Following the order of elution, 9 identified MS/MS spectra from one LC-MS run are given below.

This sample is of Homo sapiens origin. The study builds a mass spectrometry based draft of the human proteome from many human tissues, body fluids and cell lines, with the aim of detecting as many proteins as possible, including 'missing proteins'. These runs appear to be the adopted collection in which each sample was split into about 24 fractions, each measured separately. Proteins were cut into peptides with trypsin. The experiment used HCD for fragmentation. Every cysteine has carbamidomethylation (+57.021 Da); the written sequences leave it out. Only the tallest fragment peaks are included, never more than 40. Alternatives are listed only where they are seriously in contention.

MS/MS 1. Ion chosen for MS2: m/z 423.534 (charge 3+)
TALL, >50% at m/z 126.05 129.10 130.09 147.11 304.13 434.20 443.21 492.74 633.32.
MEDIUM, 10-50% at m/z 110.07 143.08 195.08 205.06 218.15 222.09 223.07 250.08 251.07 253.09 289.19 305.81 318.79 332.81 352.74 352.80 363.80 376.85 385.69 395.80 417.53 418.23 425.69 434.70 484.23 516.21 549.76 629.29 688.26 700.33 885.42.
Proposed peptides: {"(ac)-QNVDHSQEAAK": "very high, 99%"}
Backbone bonds with an ion: 9 of 10
Matched peaks: {"110.07": "imm. H", "129.10": "y1-H2O", "130.09": "y1-NH3", "143.08": "a1", "147.11": "y1", "218.15": "y2", "253.09": "internal DH", "289.19": "y3", "385.69": "y7++", "417.53": "parent-H2O+++", "418.23": "y4", "434.20": "y8-H2O++", "434.70": "y8-NH3++", "443.21": "y8++", "484.23": "y9-NH3++", "492.74": "y9++", "549.76": "y10++", "633.32": "y6", "885.42": "y8"}

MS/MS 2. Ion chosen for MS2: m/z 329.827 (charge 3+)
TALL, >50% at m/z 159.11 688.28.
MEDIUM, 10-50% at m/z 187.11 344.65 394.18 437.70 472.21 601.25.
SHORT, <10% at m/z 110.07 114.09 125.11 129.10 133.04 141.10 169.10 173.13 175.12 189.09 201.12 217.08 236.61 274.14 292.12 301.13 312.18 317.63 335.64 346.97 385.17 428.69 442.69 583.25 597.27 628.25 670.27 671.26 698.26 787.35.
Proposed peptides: {"LSVSECHR": "very high, 99%"}
Backbone bonds with an ion: 7 of 7
Matched peaks: {"110.07": "imm. H", "133.04": "imm. C(cam)", "159.11": "internal SV-CO", "169.10": "internal SV-H2O", "173.13": "a2", "175.12": "y1", "187.11": "internal SV", "189.09": "internal SE-CO", "201.12": "b2", "217.08": "internal SE", "236.61": "y3++", "274.14": "internal SVS", "292.12": "y4-H2O++", "301.13": "y4++", "312.18": "y2", "335.64": "y5-H2O++", "344.65": "y5++", "385.17": "y6-H2O++", "394.18": "y6++", "428.69": "y7-H2O++", "437.70": "y7++", "472.21": "y3", "583.25": "y4-H2O", "601.25": "y4", "670.27": "y5-H2O", "671.26": "y5-NH3", "688.28": "y5"}

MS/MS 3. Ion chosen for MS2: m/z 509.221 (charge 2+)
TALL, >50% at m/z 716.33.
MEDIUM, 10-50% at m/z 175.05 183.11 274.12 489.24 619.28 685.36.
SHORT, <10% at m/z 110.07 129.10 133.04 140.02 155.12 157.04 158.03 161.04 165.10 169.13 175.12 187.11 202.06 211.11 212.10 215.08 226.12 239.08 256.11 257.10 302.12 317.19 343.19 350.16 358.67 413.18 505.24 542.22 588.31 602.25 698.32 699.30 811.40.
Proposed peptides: {"(ac)-CVPNSNER": "high, 90%"}
Backbone bonds with an ion: 4 of 7
Matched peaks: {"133.04": "imm. C(cam)", "175.05": "a1", "175.12": "y1", "212.10": "internal PN", "274.12": "a2", "302.12": "b2", "350.16": "y6-NH3++", "358.67": "y6++", "413.18": "internal PNSN", "505.24": "y4", "542.22": "internal PNSNE", "602.25": "y5-NH3", "619.28": "y5", "698.32": "y6-H2O", "699.30": "y6-NH3", "716.33": "y6"}

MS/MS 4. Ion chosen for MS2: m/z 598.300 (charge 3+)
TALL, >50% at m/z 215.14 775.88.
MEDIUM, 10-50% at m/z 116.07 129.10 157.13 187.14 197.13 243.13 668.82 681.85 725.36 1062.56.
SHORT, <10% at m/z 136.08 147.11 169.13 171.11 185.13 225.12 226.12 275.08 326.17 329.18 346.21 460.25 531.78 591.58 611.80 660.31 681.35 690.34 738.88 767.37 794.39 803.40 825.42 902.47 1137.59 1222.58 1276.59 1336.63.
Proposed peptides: {"(ac)-TVTINCPFKTENAQK": "very high, 99%"}
Backbone bonds with an ion: 10 of 14
Matched peaks: {"116.07": "a1", "129.10": "y1-H2O", "147.11": "y1", "215.14": "a2", "225.12": "b2-H2O", "243.13": "b2", "275.08": "internal NC", "326.17": "b3-H2O", "329.18": "y3-NH3", "346.21": "y3", "460.25": "y4", "531.78": "y9++", "611.80": "y10++", "660.31": "y11-NH3++", "668.82": "y11++", "690.34": "y6", "725.36": "y12++", "767.37": "y13-NH3++", "775.88": "y13++", "825.42": "y14++", "1062.56": "y9", "1222.58": "y10", "1336.63": "y11"}

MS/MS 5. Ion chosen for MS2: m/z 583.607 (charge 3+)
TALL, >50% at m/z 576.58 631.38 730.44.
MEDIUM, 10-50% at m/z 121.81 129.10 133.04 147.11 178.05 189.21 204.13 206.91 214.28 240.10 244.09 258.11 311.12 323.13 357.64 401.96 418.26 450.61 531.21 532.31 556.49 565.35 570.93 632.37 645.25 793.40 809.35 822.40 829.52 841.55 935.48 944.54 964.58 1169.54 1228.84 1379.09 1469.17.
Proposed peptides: {"(ac)-QSSGENCDVVVNTLGK": "very high, 99%"}
Backbone bonds with an ion: 11 of 15
Matched peaks: {"129.10": "y1-H2O", "133.04": "imm. C(cam)", "147.11": "y1", "204.13": "y2", "240.10": "b2-H2O", "244.09": "internal EN", "258.11": "b2", "418.26": "y4", "531.21": "b5", "532.31": "y5", "631.38": "y6", "645.25": "b6", "730.44": "y7", "829.52": "y8", "944.54": "y9"}

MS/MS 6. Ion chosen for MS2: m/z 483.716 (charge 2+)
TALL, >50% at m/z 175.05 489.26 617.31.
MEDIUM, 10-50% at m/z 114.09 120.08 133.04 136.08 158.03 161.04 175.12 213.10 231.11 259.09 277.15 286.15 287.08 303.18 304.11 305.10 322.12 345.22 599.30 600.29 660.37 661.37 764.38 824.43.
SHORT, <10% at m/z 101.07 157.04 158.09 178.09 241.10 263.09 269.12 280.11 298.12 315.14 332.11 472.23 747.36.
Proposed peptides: {"(ac)-CFQWQR": "very high, 99%"}
Backbone bonds with an ion: 5 of 5
Matched peaks: {"101.07": "imm. Q", "120.08": "imm. F", "133.04": "imm. C(cam)", "158.09": "y1-NH3", "175.05": "a1", "175.12": "y1", "286.15": "y2-NH3", "303.18": "y2", "315.14": "internal QW", "322.12": "a2", "332.11": "b2-H2O", "472.23": "y3-NH3", "489.26": "y3", "599.30": "y4-H2O", "600.29": "y4-NH3", "617.31": "y4", "747.36": "y5-NH3", "764.38": "y5"}

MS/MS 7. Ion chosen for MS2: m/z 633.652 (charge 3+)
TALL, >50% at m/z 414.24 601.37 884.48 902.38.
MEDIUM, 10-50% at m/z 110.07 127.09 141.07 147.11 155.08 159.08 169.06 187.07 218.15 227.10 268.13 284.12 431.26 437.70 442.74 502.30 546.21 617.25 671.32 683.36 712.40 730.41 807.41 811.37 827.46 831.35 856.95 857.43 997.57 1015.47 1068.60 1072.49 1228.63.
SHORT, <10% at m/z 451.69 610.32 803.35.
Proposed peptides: {"(ac)-GSVTFHCALGPEVANVAK": "very high, 99%"}
Backbone bonds with an ion: 14 of 17
Matched peaks: {"110.07": "imm. H", "127.09": "internal GP-CO", "147.11": "y1", "155.08": "internal GP", "159.08": "a2", "169.06": "b2-H2O", "187.07": "b2", "218.15": "y2", "227.10": "internal PE", "268.13": "b3-H2O", "284.12": "internal GPE", "414.24": "y8++", "431.26": "y4", "442.74": "y9++", "451.69": "b8++", "502.30": "y5", "546.21": "internal TFHC", "601.37": "y6", "610.32": "internal PEVANV", "671.32": "b6", "683.36": "y13++", "712.40": "y7-H2O", "730.41": "y7", "803.35": "a7", "807.41": "y15++", "827.46": "y8", "831.35": "b7", "856.95": "y16++", "884.48": "y9", "902.38": "b8", "997.57": "y10", "1015.47": "b9", "1068.60": "y11", "1072.49": "b10", "1228.63": "y12"}

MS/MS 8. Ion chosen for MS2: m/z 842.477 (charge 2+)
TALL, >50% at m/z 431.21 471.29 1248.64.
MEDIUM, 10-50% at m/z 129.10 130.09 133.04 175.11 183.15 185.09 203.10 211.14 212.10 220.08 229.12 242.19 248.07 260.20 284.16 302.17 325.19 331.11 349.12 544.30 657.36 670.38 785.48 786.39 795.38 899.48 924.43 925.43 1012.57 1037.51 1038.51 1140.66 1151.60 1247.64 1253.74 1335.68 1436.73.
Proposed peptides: {"TTVEIKIIEGEPNLK": "very high, 99%"}
Backbone bonds with an ion: 10 of 14
Matched peaks: {"129.10": "y1-H2O", "130.09": "y1-NH3", "185.09": "b2-H2O", "203.10": "b2", "212.10": "internal PN", "229.12": "internal VE", "242.19": "y2-H2O", "260.20": "y2", "284.16": "b3-H2O", "302.17": "b3", "325.19": "internal PNL", "431.21": "b4", "471.29": "y4", "544.30": "b5", "657.36": "y6", "785.48": "b7", "786.39": "y7", "899.48": "y8", "1012.57": "y9", "1140.66": "y10", "1253.74": "y11"}

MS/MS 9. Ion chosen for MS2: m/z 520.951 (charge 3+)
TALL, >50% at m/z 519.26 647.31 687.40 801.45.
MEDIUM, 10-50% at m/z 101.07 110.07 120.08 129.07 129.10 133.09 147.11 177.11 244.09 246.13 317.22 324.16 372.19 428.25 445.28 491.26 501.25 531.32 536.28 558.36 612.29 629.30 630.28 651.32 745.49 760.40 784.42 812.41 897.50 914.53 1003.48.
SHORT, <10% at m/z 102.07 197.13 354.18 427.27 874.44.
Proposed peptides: {"(ac)-KGGSFQLNELQGLK": "very high, 99%"}
Backbone bonds with an ion: 10 of 13
Matched peaks: {"101.07": "imm. Q", "120.08": "imm. F", "129.10": "y1-H2O", "147.11": "y1", "244.09": "internal NE", "317.22": "y3", "324.16": "b6++", "354.18": "b4-H2O", "372.19": "b4", "427.27": "y4-H2O", "428.25": "y4-NH3", "445.28": "y4", "491.26": "a5", "501.25": "b5-H2O", "519.26": "b5", "558.36": "y5", "629.30": "b6-H2O", "630.28": "b6-NH3", "647.31": "b6", "651.32": "b12++", "687.40": "y6", "760.40": "b7", "784.42": "y7-NH3", "801.45": "y7", "874.44": "b8", "897.50": "y8-NH3", "914.53": "y8", "1003.48": "b9"}